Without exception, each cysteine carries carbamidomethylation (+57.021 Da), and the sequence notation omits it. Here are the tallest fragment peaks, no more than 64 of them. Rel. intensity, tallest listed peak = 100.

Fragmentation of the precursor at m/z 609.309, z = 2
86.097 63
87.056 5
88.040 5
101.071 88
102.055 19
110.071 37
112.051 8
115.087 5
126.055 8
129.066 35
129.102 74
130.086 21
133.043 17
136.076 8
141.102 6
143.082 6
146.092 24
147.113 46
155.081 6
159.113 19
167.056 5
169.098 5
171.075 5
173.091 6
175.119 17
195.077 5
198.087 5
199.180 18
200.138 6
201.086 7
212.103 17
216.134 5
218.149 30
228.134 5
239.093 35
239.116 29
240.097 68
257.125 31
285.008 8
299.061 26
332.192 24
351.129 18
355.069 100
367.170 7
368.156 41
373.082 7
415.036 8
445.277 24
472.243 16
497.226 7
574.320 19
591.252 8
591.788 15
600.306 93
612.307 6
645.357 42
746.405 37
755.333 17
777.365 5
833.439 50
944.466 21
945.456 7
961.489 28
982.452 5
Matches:
1. QQQSTAELNAK (prob. 80%)
2. QQQSTAEINAK (prob. 15%)
The sequence fits with Ile and with Leu.
Identified fragments, taking the likeliest candidate: prec-H2O++ at 600.306; a1+ at 101.071; y1-H2O+ at 129.102; b2-NH3+ at 240.097; immonium L/I at 86.097; y8+ at 833.439; y1+ at 147.113; y6+ at 645.357; b3-NH3+ at 368.156; y7+ at 746.405; b2+ at 257.125; y2+ at 218.149; b2-H2O+ at 239.116; y9+ at 961.489; y4+ at 445.277; y3+ at 332.192; y9-NH3+ at 944.466; y1-NH3+ at 130.086; immonium E at 102.055; y5+ at 574.320; b7-H2O+ at 755.333; y9-H2O++ at 472.243; internal AE at 201.086; b3-H2O+ at 367.170; internal TA-H2O at 155.081; y2-H2O+ at 200.138; internal TA at 173.091; immonium N at 87.056; internal LN at 228.134; b9-H2O+ at 982.452

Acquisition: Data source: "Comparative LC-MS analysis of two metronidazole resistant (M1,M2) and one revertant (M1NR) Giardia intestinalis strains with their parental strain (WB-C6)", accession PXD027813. The sample was taken from Giardia lamblia ATCC 50803. Trophozoites grown to 80% confluence in TYI-S-33, PBS-washed pellets lysed in octyl glucopyranoside/6 M urea, reduced, alkylated, on-filter trypsin digest; label-free 150 min C18 reversed-phase gradient on Q Exactive Plus Orbitrap. The sample: material: trophozoite cells; medium: TYI-S-33; strain: WB-C6; genotype: parental, metronidazole sensitive. Proteins were proteolysed with trypsin. For these measurements the instrument was Q Exactive Plus and fragmentation was done by HCD.